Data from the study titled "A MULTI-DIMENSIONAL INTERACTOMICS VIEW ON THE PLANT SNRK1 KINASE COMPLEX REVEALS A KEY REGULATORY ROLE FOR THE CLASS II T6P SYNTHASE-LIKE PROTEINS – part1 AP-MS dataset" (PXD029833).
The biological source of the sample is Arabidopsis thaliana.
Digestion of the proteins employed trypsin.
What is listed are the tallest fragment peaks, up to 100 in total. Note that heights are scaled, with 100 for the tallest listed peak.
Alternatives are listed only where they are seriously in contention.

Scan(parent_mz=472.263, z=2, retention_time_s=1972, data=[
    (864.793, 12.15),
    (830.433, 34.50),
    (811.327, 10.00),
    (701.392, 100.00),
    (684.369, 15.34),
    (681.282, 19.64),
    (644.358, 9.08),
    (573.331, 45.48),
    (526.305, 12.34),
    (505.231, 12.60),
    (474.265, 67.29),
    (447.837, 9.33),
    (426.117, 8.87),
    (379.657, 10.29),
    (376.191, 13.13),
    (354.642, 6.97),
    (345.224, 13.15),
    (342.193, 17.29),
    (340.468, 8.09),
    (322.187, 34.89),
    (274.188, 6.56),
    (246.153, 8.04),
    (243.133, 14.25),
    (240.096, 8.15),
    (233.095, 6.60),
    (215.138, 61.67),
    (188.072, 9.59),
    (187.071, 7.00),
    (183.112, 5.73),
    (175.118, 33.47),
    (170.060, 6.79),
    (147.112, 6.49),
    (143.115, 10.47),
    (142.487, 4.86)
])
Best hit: LEQVEVAR (almost certain, 99%)
PTMs: none | Matched intensity: 63% | Bond coverage: 7 of 7 | Neutral mass: 942.511 Da
Peaks accounted for: 175.118 = y1, 215.138 = a2, 243.133 = b2, 246.153 = y2, 342.193 = y6-H2O++, 345.224 = y3, 474.265 = y4, 573.331 = y5, 684.369 = y6-NH3, 701.392 = y6, 830.433 = y7